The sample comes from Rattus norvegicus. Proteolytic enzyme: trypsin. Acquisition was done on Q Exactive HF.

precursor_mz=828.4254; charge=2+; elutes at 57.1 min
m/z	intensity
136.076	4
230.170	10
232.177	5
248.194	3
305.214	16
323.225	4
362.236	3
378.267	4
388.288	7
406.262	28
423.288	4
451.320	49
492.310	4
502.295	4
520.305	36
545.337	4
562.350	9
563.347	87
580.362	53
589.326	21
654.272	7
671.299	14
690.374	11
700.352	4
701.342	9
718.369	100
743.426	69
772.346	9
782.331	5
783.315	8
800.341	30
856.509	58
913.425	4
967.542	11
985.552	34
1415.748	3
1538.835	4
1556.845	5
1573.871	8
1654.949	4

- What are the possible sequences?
  [TMTpro]-TNC[Trioxidation]ELYEK[TMTpro] (0.90)

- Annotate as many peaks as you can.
  - y(1) +K[TMTpro], 451.320
- y(2) +E, 580.362
- y(3) +Y, 743.426
- y(4) +L, 856.509
- y(5) +E, 985.552
- b(1) +[TMTpro]-T, 406.262
- b(2) +N, 520.305
- b(3) +C[Trioxidation], 671.299
- b(4) +E, 800.341
- b(5) +L, 913.425
- y(2)-H2O, 562.350
- y(5)-H2O, 967.542
- b(2)-H2O, 502.295
- b(3)-NH3, 654.272
- b(4)-H2O, 782.331
- b(4)-NH3, 783.315
- a(1), 378.267
- a(2), 492.310
- a(4), 772.346
- imm(Y), 136.076
- cleaved tag, 305.214

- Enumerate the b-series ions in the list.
  b1, b2, b3, b4 and b5.

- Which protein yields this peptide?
  Albumin (Alb, P02770), residues 414 to 421.

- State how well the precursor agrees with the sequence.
  Referenced to the computed m/z of 828.4257, the error is -0.4 ppm.

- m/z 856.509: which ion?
  The peak at m/z 856.509 belongs to y(4), i.e. the last 4 residues (LYEK), charge 1+.